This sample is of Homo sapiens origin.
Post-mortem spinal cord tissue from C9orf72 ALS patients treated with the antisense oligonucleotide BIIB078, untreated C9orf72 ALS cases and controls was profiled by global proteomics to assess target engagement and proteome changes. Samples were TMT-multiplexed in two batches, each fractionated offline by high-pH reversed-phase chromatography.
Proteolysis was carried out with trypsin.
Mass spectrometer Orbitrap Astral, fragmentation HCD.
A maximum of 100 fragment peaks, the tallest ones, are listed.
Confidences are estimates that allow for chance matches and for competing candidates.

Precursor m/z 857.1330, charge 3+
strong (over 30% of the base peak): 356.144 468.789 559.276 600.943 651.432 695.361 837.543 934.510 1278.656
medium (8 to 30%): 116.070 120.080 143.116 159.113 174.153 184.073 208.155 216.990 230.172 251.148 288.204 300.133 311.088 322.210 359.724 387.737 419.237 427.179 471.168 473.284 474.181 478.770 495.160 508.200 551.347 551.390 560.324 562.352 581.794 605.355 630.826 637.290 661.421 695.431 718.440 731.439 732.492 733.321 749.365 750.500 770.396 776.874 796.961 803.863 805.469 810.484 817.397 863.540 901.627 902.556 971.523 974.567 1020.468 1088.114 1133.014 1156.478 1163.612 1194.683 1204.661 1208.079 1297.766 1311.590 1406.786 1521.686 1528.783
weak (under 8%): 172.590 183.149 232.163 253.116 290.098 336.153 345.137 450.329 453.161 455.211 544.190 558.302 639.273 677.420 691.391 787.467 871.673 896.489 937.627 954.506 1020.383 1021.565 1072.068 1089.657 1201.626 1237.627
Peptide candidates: {"(tmtpro)-QTALSETQDPEEVSVTVK(tmtpro)": 0.99}
Formula: C98[13C]14H187N23[15N]4O40
Calculated monoisotopic mass: 2568.3780 Da
Bonds covered: 8 of 17
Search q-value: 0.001
From protein: Clathrin heavy chain 1 (CLTC, Q00610)
Protein positions: 976-993
Observed mass: 2568.377 Da
Peptide ends: one end was not made by the enzyme
Matched peaks: int PEE 356.144, y(3) 651.432, b(6) 934.510, b(3) 605.355, b(4) 718.440, int ETQD 474.181, y(4)-H2O 732.492, y(8) 1194.683, b(5) 805.469, y(4) 750.500, b(8) 1163.612, int DPEE 471.168, int PEEV 455.211, int TQD 345.137, b(5)-H2O 787.467